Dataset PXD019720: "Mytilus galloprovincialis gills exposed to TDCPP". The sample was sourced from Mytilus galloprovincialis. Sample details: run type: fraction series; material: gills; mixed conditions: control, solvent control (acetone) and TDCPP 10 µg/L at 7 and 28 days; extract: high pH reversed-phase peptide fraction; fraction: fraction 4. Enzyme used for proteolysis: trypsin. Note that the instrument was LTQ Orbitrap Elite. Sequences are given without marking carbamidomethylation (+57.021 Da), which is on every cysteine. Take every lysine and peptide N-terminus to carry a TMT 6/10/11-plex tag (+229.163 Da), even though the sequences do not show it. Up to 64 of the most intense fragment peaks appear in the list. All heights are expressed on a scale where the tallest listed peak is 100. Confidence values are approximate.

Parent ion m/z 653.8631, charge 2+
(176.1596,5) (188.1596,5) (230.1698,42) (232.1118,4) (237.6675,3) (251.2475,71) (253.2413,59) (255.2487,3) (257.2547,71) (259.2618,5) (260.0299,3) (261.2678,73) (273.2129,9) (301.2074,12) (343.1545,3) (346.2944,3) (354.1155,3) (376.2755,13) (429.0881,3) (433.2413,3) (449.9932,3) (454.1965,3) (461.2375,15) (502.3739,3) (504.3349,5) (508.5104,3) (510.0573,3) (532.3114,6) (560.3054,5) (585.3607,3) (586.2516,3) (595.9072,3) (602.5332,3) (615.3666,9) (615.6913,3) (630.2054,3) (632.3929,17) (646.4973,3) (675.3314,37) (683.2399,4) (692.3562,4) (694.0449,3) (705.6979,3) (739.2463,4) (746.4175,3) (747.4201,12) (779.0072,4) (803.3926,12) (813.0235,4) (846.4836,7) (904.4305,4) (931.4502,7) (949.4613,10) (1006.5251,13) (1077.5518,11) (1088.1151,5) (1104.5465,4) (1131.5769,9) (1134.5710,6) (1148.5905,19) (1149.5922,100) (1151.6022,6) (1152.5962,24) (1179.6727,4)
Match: ACVDQQK [0.99]
Modified residues: only the fixed ones
Calculated mass: 1305.7117 Da
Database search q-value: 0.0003
Source protein: Pyridoxal-dependent decarboxylase domain-containing protein 1 (MGAL_10B068732, A0A8B6GC89)
Taxon: Mytilus galloprovincialis
Neutral mass: 1305.712 Da
Ion assignments: y1+ (376.2755), y2+ (504.3349), y3+ (632.3929), y4+ (747.4201), y5+ (846.4836), y6+ (1006.5251), b1+ (301.2074), b2+ (461.2375), b3+ (560.3054), b4+ (675.3314), b5+ (803.3926), b6+ (931.4502), y3-NH3+ (615.3666), a1+ (273.2129), a2+ (433.2413), a3+ (532.3114), intact tag (230.1698)